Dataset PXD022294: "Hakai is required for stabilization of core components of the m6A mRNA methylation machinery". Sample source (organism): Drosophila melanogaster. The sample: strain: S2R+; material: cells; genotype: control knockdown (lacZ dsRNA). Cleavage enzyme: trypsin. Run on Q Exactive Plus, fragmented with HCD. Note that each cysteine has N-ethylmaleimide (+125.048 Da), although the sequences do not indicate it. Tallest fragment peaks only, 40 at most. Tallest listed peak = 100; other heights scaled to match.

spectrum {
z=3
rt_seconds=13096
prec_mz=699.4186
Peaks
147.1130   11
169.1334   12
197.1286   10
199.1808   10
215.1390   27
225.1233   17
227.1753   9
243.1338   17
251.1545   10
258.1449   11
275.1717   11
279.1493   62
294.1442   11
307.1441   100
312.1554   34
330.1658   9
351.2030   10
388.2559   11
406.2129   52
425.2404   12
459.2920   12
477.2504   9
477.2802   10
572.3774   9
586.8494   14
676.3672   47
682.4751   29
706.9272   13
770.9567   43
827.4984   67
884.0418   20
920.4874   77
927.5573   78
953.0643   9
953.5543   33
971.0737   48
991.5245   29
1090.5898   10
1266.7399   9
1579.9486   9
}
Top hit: (+42.01)-LSSILQTILRDEIIALQK
Confidence: 80%
Alternatives: none close
Fragment annotation:
y16++	927.5573
y14++	827.4984
y17++	971.0737
y13++	770.9567
b3-H2O	312.1554
a2	215.1390
y15++	884.0418
b2-H2O	225.1233
b2	243.1338
y12++	706.9272
y4	459.2920
b4-H2O	425.2404
y2	275.1717
y2-NH3	258.1449
y1	147.1130
y3	388.2559
int IL-CO	199.1808
y5	572.3774
b3	330.1658
int IL	227.1753